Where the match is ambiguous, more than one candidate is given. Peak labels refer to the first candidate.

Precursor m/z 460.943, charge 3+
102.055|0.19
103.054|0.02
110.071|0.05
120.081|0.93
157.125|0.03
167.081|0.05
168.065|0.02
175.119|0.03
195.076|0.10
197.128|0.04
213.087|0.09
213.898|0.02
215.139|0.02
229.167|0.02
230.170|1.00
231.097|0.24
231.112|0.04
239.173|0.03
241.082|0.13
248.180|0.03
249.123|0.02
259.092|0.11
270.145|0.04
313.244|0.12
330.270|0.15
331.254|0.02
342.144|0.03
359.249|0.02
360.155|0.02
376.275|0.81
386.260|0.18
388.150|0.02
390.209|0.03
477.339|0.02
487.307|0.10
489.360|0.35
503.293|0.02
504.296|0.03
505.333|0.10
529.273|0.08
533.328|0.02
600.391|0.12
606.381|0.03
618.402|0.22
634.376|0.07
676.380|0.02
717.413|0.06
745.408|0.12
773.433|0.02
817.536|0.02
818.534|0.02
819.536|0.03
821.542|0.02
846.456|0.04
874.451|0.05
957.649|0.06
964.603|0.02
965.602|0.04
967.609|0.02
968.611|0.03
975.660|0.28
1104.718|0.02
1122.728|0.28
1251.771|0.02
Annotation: 102.055 is a1; 120.081 is Imm-F; 230.170 is whole tag; 231.097 is a2; 241.082 is b2-H2O; 259.092 is b2; 359.249 is y1-NH3; 376.275 is y1; 388.150 is b3-H2O; 477.339 is FK[TMT6plex]-CO internal; 487.307 is K[TMT6plex]E internal; 489.360 is y2; 505.333 is FK[TMT6plex] internal; 600.391 is y3-H2O; 618.402 is y3; 634.376 is EFK[TMT6plex] internal; 745.408 is b4-H2O; 874.451 is b5-H2O; 957.649 is y4-H2O; 975.660 is y4; 1104.718 is y5-H2O; 1122.728 is y5; 1251.771 is y6
ID: EEFK[TMT6plex]ELK[TMT6plex]
Estimated confidence: 0.99
Elemental formula: C58[13C]8H107N11[15N]2O18; Theoretical neutral mass: 1379.8066 Da; Matched intensity: 75%; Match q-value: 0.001; Protein: Prelamin-A/C (LMNA, P02545); Taxon: Homo sapiens; Order not shown by the fragments: none

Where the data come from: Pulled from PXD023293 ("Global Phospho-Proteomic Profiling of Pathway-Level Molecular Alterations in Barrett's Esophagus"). The biological source of the sample is Homo sapiens. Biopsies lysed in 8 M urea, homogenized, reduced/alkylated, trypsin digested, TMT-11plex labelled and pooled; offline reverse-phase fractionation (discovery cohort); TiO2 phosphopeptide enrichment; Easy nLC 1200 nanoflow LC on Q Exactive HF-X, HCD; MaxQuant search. Recorded for this sample: material: esophageal biopsy; multiplexed: Barrett's esophagus, paired adjacent normal and non-Barrett's control biopsies. The protease used was trypsin. The data come from Q Exactive HF-X. Fragments with a clear isotope pattern were recalculated as singly charged ions.